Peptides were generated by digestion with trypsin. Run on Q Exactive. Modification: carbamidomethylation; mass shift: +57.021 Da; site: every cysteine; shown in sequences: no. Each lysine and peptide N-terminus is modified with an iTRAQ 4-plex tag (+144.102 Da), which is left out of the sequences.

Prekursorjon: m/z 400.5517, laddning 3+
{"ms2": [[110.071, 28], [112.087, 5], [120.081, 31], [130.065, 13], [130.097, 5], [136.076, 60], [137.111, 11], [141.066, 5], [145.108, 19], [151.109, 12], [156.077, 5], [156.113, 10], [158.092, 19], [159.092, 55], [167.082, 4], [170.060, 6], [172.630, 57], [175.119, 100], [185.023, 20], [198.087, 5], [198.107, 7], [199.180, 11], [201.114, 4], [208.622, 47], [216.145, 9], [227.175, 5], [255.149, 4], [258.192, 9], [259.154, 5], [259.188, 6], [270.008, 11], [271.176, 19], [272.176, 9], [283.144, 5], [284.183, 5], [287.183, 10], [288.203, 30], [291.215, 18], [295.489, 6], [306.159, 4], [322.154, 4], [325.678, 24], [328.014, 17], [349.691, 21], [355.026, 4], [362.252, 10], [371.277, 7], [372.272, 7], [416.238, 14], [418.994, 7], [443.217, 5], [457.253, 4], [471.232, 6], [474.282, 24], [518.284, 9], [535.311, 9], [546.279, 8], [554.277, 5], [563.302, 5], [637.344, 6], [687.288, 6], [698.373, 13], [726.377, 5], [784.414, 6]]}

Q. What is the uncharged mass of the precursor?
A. Applying (m/z − 1.00728) × 3 yields 1198.633 Da.

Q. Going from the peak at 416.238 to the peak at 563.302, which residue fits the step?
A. Observed difference: 147.064. Matching residue: phenylalanine (F). Residue mass: 147.068.

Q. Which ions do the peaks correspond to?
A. {"175.12": "y1", "136.08": "Y immonium", "159.09": "W immonium", "208.62": "b2 2+", "120.08": "F immonium", "288.20": "y2", "474.28": "y3", "271.18": "y2-NH3", "145.11": "whole tag", "158.09": "y1-NH3", "416.24": "b2", "151.11": "b1 2+", "535.31": "a3", "546.28": "b3-NH3", "784.41": "y5", "637.34": "y4", "112.09": "R-NH3 immonium", "563.30": "b3", "457.25": "y3-NH3"}

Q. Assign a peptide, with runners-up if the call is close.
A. RDFYWLR
Reliability: very high, 99%